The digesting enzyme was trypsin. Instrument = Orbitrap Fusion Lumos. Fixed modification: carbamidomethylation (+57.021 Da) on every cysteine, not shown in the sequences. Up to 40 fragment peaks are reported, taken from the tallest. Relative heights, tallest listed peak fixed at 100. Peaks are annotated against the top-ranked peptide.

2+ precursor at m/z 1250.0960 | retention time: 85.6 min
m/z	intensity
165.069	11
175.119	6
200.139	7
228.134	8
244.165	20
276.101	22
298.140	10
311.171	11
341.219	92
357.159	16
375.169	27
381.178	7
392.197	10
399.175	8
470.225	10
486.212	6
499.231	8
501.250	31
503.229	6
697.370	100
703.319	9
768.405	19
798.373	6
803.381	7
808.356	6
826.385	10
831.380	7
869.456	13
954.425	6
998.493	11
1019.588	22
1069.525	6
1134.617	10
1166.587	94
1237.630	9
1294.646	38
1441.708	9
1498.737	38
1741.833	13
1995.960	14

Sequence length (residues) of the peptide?
It contains 24 residues.

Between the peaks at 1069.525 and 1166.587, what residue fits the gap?
The spacing comes out at 97.062. That corresponds to proline (P), residue mass 97.053.

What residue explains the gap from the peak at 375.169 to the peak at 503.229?
Delta = 128.060; match: glutamine (Q) (residue mass 128.059).

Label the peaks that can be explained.
  244.165 y2
  341.219 y3
  501.250 y4
  697.370 y6
  768.405 y7
  869.456 y8
  998.493 y9
  1069.525 y10
  1166.587 y11
  1237.630 y12
  1294.646 y13
  1441.708 y14
  1498.737 y15
  1741.833 y17
  228.134 b2
  375.169 b3
  503.229 b4
  311.171 b3-CH4SO
  357.159 b3-H2O
  200.139 a2
  276.101 int M[+15.9949]Q
  298.140 int PAE
  470.225 int PAETA
  499.231 int PSAGW

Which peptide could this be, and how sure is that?
NLM[+15.9949]QPSAGWGFGAPAETAPVCPPK
Estimated probability: 0.99

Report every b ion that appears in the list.
b2, b3 and b4.

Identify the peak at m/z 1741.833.
The ion y17 gives the peak at m/z 1741.833; it corresponds to the last 17 residues (GWGFGAPAETAPVCPPK), charge 1+.

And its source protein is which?
Uncharacterized protein (g.33576, A0A1B6GL70, Cuerna arida), residues 21 to 44.

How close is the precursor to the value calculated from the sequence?
Computed m/z 1250.0934, giving +2.1 ppm error.